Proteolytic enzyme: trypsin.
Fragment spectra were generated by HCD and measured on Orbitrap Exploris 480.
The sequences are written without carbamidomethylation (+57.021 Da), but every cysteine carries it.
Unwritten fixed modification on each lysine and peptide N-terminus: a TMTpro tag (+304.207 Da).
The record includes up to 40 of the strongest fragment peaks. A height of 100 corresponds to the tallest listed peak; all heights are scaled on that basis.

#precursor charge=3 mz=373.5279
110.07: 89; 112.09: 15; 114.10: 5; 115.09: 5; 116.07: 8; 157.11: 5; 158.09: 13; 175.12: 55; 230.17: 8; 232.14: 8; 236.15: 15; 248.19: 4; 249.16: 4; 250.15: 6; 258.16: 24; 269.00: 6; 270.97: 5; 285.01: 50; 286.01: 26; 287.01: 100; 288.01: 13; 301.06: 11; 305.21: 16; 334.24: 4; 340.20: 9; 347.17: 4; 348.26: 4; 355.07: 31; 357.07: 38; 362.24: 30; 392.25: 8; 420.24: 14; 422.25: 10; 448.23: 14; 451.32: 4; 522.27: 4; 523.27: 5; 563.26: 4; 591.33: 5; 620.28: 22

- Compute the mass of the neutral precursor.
  Mass (neutral) 1117.562 Da, computed as (m/z − 1.00728) × 3.

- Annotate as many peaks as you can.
  110.07 (H immonium) | 112.09 (R-17 immonium) | 157.11 (y1-18) | 158.09 (y1-17) | 175.12 (y1) | 250.15 (b2(2+)) | 305.21 (intact tag) | 334.24 (a1) | 362.24 (b1) | 448.23 (y3) | 563.26 (y4) | 620.28 (y5)

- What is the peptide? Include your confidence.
  GHGDCLR
Certainty: 99%